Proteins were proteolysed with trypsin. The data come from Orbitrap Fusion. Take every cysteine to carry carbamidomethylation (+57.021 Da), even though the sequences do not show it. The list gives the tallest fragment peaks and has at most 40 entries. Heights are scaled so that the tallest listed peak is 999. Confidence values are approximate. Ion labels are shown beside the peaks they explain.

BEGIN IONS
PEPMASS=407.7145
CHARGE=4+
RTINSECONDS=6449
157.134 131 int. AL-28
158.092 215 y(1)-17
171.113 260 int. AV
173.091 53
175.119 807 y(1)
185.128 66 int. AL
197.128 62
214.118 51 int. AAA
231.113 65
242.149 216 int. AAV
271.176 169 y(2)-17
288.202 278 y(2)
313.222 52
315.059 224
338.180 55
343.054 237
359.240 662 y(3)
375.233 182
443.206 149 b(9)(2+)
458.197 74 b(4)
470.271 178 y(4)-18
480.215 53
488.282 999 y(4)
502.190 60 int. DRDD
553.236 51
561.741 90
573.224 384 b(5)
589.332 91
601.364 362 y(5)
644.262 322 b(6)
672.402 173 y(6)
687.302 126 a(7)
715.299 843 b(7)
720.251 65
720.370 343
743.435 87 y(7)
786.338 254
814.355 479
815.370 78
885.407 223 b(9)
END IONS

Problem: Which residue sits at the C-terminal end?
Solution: That is arginine (R).

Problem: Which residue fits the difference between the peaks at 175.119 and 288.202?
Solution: The gap equals 113.083 and corresponds to leucine or isoleucine (L/I), which has a residue mass of 113.084.

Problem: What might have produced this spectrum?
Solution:
1. ADRDDAAVAAALEALR: 0.99

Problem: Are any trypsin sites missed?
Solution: 1 missed, following R3.

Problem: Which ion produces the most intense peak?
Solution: m/z 488.282 is labelled y(4), which refers to the last 4 residues (EALR), charge 1+.

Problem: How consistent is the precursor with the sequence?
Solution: theoretical_mz=407.7154; error=-2.2 ppm.